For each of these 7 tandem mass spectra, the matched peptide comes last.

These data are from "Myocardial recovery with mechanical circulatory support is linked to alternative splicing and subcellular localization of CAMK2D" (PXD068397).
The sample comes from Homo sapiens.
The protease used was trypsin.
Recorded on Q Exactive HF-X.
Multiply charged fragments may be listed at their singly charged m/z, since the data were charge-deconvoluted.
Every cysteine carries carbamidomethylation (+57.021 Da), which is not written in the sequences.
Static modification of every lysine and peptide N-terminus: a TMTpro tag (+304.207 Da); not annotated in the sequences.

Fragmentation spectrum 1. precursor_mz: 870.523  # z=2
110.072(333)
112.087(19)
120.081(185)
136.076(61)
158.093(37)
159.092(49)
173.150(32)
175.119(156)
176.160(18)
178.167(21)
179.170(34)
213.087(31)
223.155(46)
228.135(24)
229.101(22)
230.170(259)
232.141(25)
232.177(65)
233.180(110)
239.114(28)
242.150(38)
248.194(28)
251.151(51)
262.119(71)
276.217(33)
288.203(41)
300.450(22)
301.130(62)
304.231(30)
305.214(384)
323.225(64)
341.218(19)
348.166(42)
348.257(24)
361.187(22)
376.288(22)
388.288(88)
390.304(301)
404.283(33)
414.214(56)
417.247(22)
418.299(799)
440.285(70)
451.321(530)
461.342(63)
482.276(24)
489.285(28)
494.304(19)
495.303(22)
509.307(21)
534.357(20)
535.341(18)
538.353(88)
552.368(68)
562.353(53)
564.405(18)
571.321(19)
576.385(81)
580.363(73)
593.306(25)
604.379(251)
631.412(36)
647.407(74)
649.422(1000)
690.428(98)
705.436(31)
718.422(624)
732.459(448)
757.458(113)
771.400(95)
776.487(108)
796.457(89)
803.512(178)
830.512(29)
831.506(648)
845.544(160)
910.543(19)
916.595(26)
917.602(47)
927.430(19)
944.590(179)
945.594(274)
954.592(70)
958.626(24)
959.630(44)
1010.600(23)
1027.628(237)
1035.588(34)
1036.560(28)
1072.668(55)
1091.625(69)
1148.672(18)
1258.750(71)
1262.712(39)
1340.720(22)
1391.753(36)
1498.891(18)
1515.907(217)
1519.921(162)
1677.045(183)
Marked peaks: {"y1 +K": 451.321, "y2 +T": 552.368, "y3 +P": 649.422, "y4 +M[+15.9949]": 796.457, "b1 +L": 418.299, "b2 +W": 604.379, "b3 +N": 718.422, "b4 +L": 831.506, "b5 +L": 944.590, "b6 +M[+15.9949]": 1091.625, "y2-H2O": 534.357, "y2-NH3": 535.341, "y3-H2O": 631.412, "y4-CH4SO": 732.459, "y5-CH4SO": 845.544, "y6-CH4SO": 958.626, "y7-CH4SO": 1072.668, "y8-CH4SO": 1258.750, "b6-CH4SO": 1027.628, "a1": 390.304, "a2": 576.385, "a3": 690.428, "a4": 803.512, "a5": 916.595, "int(NL)": 228.135, "int(WN)": 301.130, "int(NLL)": 341.218, "int(WNL)": 414.214, "imm(W)": 159.092, "tag ion": 305.214}
Call: LWNLLM[+15.9949]PTK
Chance of being right: 99%

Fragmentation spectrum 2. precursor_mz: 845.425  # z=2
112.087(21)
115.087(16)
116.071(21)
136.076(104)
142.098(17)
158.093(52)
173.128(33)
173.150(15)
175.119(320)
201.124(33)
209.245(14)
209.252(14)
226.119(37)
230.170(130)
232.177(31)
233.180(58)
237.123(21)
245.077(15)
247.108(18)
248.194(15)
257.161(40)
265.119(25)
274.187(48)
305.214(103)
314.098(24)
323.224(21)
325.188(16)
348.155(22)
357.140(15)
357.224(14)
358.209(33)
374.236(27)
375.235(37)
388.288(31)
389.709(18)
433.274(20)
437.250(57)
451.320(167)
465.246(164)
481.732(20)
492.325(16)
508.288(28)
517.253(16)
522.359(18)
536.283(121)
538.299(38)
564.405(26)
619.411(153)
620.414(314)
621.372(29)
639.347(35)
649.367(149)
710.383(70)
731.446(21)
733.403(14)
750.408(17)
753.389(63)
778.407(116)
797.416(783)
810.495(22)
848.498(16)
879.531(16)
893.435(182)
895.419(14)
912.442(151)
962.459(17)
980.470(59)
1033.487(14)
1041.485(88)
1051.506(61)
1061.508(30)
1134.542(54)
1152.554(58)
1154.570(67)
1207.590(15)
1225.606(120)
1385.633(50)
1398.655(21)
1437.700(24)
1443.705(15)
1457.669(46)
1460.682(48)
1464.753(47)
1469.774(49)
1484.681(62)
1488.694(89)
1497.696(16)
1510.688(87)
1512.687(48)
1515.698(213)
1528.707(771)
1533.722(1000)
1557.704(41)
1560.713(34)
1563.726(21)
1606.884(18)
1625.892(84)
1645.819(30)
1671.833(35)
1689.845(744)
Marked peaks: {"y1 +R": 175.119, "y2 +V": 274.187, "y3 +T": 375.235, "y4 +Y": 538.299, "y5 +T": 639.347, "y6 +A": 710.383, "y7 +S": 797.416, "y8 +D": 912.442, "y9 +E": 1041.485, "y10 +I": 1154.570, "y11 +A": 1225.606, "b1 +C": 465.246, "b2 +A": 536.283, "b3 +I": 649.367, "b4 +E": 778.407, "b5 +D": 893.435, "b6 +S": 980.470, "b7 +A": 1051.506, "b8 +T": 1152.554, "y1-NH3": 158.093, "y2-NH3": 257.161, "y3-H2O": 357.224, "y3-NH3": 358.209, "y8-NH3": 895.419, "y11-H2O": 1207.590, "b6-H2O": 962.459, "b7-H2O": 1033.487, "b8-H2O": 1134.542, "b10-H2O": 1398.655, "a1": 437.250, "a2": 508.288, "a3": 621.372, "parent": 1689.845, "imm(R-NH3)": 112.087, "imm(Y)": 136.076, "tag ion": 305.214}
Call: CAIEDSATYTVR
Chance of being right: 99%

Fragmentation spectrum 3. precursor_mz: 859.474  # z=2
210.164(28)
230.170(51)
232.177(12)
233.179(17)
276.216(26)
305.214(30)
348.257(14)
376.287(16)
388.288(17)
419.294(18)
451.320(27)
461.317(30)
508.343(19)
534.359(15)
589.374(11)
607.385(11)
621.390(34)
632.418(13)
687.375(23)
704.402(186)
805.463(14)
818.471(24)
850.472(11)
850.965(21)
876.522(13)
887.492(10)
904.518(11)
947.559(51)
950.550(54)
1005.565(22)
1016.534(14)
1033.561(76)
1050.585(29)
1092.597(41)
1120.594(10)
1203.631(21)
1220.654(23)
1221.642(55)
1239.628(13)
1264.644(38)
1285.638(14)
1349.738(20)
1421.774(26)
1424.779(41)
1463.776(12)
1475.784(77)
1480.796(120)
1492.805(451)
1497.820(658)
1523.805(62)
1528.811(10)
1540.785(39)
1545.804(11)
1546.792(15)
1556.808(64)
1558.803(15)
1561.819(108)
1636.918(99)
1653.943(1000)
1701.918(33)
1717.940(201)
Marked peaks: {"y1 +K": 451.320, "b1 +R": 461.317, "b2 +Q": 589.374, "b3 +D": 704.402, "b5 +SL": 904.518, "b6 +E": 1033.561, "b7 +S": 1120.594, "y2-CH4SO": 534.359, "y3-CH4SO": 621.390, "y6-CH4SO": 950.550, "y8-H2O": 1239.628, "b3-NH3": 687.375, "b5-NH3": 887.492, "b6-NH3": 1016.534, "b8-CH4SO": 1203.631, "a5": 876.522, "a6": 1005.565, "a7": 1092.597, "parent-H2O 2+": 850.472, "parent-NH3 2+": 850.965, "parent": 1717.940, "tag ion": 305.214}
Call: RQDSLESM[+15.9949]K
Chance of being right: 90%

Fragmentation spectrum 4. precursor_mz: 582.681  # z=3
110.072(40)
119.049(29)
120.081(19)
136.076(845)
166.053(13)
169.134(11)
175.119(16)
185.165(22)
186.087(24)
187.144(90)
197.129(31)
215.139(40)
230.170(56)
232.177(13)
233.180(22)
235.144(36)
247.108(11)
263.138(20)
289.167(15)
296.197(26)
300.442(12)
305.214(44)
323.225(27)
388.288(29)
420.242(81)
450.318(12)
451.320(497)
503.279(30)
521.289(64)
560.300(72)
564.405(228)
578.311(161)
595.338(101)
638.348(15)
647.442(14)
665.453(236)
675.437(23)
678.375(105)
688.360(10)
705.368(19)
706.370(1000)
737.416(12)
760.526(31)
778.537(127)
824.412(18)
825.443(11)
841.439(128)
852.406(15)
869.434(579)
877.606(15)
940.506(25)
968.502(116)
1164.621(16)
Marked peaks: {"y1 +K": 451.320, "y2 +L": 564.405, "y3 +T": 665.453, "y4 +L": 778.537, "y5 +V": 877.606, "b1 +D": 420.242, "b2 +T": 521.289, "b3 +G": 578.311, "b4 +Q": 706.370, "b5 +Y": 869.434, "b6 +V": 968.502, "y3-H2O": 647.442, "y4-H2O": 760.526, "b2-H2O": 503.279, "b3-H2O": 560.300, "b4-H2O": 688.360, "b5-NH3": 852.406, "b8-H2O": 1164.621, "a4": 678.375, "a5": 841.439, "a6": 940.506, "int(GQ)": 186.087, "int(LT-CO)": 187.144, "int(LT-H2O)": 197.129, "int(LT)": 215.139, "int(YV-CO)": 235.144, "int(YV)": 263.138, "imm(Y)": 136.076, "tag ion": 305.214}
Call: DTGQYVLTLK
Chance of being right: 99%

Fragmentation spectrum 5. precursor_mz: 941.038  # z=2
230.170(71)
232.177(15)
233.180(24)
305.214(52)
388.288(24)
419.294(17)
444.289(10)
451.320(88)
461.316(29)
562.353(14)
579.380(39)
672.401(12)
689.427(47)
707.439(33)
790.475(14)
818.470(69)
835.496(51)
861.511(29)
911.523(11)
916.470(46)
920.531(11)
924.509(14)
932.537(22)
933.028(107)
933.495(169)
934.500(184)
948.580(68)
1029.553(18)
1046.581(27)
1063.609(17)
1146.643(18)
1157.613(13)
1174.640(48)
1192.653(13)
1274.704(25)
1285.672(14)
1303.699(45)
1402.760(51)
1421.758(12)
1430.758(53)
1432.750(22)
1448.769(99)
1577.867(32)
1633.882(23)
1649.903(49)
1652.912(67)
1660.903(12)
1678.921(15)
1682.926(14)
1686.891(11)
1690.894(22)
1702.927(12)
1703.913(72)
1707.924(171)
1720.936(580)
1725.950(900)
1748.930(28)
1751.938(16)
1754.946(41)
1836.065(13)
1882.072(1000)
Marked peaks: {"y1 +K": 451.320, "y2 +Q": 579.380, "y3 +Q": 707.439, "y4 +Q": 835.496, "y5 +I": 948.580, "y6 +D": 1063.609, "y7 +E": 1192.653, "b1 +R": 461.316, "b3 +VE": 689.427, "b4 +E": 818.470, "b5 +D": 933.495, "b6 +I": 1046.581, "b7 +Q": 1174.640, "b9 +QQ": 1430.758, "y2-NH3": 562.353, "y9-H2O": 1402.760, "b3-NH3": 672.401, "b5-NH3": 916.470, "b6-NH3": 1029.553, "b7-NH3": 1157.613, "b8-NH3": 1285.672, "a4": 790.475, "a7": 1146.643, "tag ion": 305.214, "b5 isotope": 934.500}
Call: RVEEDIQQQK
Chance of being right: 99%

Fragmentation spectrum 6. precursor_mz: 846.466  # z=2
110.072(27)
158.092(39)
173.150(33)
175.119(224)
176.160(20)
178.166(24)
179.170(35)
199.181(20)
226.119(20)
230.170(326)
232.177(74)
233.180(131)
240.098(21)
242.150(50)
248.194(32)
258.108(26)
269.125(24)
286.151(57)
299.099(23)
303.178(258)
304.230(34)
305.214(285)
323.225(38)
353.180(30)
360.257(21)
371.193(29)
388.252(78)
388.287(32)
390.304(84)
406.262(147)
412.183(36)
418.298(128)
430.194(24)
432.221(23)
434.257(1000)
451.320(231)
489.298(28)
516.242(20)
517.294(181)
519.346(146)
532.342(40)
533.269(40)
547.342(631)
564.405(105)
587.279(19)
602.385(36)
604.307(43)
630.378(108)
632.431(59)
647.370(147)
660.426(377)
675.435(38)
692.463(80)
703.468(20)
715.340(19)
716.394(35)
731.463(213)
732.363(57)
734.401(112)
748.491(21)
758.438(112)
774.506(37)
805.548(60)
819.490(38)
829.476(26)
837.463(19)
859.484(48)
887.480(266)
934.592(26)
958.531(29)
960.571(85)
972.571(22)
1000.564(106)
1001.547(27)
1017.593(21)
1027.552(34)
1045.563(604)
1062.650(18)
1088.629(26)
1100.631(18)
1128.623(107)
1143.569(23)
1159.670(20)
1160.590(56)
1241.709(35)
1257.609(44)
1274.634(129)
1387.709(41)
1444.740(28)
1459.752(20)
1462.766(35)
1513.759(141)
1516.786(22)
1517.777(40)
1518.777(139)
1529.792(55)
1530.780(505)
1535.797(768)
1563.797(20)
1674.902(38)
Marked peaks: {"y1 +R": 175.119, "y2 +Q": 303.178, "y3 +E": 432.221, "y4 +T": 533.269, "y5 +A": 604.307, "y6 +Q": 732.363, "y8 +IL": 958.531, "y9 +S": 1045.563, "y10 +D": 1160.590, "y11 +N": 1274.634, "b1 +L": 418.298, "b2 +N": 532.342, "b3 +D": 647.370, "b4 +S": 734.401, "b6 +IL": 960.571, "b7 +Q": 1088.629, "b8 +A": 1159.670, "y1-NH3": 158.092, "y2-NH3": 286.151, "y4-NH3": 516.242, "y5-NH3": 587.279, "y6-NH3": 715.340, "y9-H2O": 1027.552, "y10-NH3": 1143.569, "y11-NH3": 1257.609, "b4-H2O": 716.394, "b5-H2O": 829.476, "a1": 390.304, "parent-H2O 2+": 837.463, "int(NDSI)": 430.194, "tag ion": 305.214}
Call: LNDSILQATEQR
Chance of being right: 99%

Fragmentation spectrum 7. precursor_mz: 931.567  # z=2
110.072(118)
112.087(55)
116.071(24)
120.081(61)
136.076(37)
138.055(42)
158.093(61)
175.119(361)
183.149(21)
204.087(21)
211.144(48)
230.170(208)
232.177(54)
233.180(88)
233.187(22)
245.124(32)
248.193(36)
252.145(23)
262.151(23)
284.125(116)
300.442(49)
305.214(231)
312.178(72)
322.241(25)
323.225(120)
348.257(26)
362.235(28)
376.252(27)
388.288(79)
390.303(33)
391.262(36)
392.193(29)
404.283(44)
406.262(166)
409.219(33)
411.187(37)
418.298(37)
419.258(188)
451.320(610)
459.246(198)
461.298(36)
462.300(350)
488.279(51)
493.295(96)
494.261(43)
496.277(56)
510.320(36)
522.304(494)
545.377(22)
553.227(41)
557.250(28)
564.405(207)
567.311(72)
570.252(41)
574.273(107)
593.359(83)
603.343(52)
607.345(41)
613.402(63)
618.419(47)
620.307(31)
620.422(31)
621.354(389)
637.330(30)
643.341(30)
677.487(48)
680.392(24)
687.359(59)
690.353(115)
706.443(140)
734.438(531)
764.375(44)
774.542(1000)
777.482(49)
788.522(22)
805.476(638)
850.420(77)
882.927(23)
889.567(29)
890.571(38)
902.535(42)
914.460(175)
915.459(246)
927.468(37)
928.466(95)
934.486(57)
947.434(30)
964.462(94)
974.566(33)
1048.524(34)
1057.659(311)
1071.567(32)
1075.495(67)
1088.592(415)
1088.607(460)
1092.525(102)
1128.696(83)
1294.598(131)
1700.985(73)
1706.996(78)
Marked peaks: {"y1 +K": 451.320, "y2 +I": 564.405, "y3 +L": 677.487, "y4 +P": 774.542, "y5 +D": 889.567, "y7 +PA": 1057.659, "y8 +A": 1128.696, "b1 +T": 406.262, "b2 +S": 493.295, "b3 +Q": 621.354, "b4 +L": 734.438, "b5 +A": 805.476, "b6 +P": 902.535, "b8 +AD": 1088.592, "b3-H2O": 603.343, "b8-NH3": 1071.567, "a3": 593.359, "a4": 706.443, "a5": 777.482, "int(PL-CO)": 183.149, "int(PL)": 211.144, "int(PAD)": 284.125, "int(PADPL)": 494.261, "int(PADPLI)": 607.345, "tag ion": 305.214}
Call: TSQLAPADPLIK
Chance of being right: 99%